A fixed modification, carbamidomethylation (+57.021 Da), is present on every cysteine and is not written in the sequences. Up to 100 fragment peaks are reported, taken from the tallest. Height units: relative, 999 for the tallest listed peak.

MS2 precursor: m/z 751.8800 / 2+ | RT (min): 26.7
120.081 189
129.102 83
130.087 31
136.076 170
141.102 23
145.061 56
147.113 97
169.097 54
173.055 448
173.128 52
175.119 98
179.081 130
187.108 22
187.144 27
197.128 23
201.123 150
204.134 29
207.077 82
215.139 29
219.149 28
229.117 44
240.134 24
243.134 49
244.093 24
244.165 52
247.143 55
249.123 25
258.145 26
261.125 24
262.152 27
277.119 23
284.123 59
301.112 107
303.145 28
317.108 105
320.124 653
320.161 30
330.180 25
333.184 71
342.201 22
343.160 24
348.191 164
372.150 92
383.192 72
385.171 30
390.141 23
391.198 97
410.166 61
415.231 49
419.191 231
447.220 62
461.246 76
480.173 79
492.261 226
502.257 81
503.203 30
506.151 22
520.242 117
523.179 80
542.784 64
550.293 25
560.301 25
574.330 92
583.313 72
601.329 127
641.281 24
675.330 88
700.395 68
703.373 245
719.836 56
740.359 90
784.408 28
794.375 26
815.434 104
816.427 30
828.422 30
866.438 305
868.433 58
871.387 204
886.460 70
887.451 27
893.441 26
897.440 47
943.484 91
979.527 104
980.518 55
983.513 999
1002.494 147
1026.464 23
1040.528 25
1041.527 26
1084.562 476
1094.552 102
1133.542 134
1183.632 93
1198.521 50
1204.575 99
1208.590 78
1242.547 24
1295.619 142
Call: [Carbamyl]-Q[Deamidated]FVTPADVVSGNPK
Conf.: very high, 99%
Modifications: carbamylation on the N-terminus and deamidation on Q1
Elemental formula: C66H103N17O23
Monoisotopic mass: 1501.7413 Da
Error: +2.8 ppm
Backbone bonds with an ion: 11 of 13
Measured neutral mass: 1501.745 Da
Residues the ladder does not order: A6-D7, G11-N12
Interpreted peaks:
mz,ion
120.08,F immonium
129.10,y1-H2O
130.09,y1-NH3
141.10,int PA-CO
145.06,a1
147.11,y1
169.10,int PA
173.06,b1
173.13,int VT-CO
187.11,int VS
201.12,int VT
219.15,int FV-CO
244.17,y2
247.14,int FV
284.12,int PAD
320.12,b2
330.18,int FVT-H2O
348.19,int FVT
383.19,int PADV
385.17,int TPAD
391.20,a3
415.23,y4
419.19,b3
492.26,y10(2+)
502.26,y5
520.24,b4
542.78,y11(2+)
583.31,y6-H2O
601.33,y6
700.40,y7
886.46,y9
983.51,y10
1084.56,y11
1183.63,y12

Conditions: Sample source (organism): Homo sapiens. Sample conditions: run type: fraction series; strain: HEK293; material: cells; fraction: 03. Protein cleavage by trypsin. Fragmentation was carried out by HCD.